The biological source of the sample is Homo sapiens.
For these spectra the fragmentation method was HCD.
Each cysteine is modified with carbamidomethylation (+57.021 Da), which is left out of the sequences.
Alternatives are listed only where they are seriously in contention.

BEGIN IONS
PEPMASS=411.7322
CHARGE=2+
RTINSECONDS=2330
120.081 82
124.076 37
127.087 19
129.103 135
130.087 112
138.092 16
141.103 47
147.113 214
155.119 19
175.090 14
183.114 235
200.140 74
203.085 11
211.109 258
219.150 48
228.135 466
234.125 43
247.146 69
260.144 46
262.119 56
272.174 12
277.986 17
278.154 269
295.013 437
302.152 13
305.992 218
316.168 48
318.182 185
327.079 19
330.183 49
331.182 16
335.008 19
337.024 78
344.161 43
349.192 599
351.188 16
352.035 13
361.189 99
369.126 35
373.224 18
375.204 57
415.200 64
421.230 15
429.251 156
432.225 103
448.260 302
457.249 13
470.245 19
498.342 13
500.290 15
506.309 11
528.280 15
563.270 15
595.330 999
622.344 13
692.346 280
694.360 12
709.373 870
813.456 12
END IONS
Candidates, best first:
1. INFVAMK - 99%
Theoretical neutral mass: 821.4469 Da
Share of listed intensity explained: 76%
Bonds covered: 6 of 6
From protein: Interleukin-18 (IL18, Q14116)
Protein's organism: Homo sapiens
Order not fixed by the main ion series: none
Peak assignments:
147.113 → y1+
278.154 → y2+
349.192 → y3+
448.260 → y4+
595.330 → y5+
709.373 → y6+
228.135 → b2+
375.204 → b3+
129.103 → y1-H2O+
130.087 → y1-NH3+
260.144 → y2-H2O+
331.182 → y3-H2O+
692.346 → y6-NH3+
211.109 → b2-NH3+
457.249 → b4-NH3+
528.280 → b5-NH3+
200.140 → a2+
175.090 → AM-CO internal
203.085 → AM internal
219.150 → FV-CO internal
234.125 → NF-CO internal
247.146 → FV internal
262.119 → NF internal
302.152 → VAM internal
318.182 → FVA internal
361.189 → NFV internal
432.225 → NFVA internal
120.081 → imm. F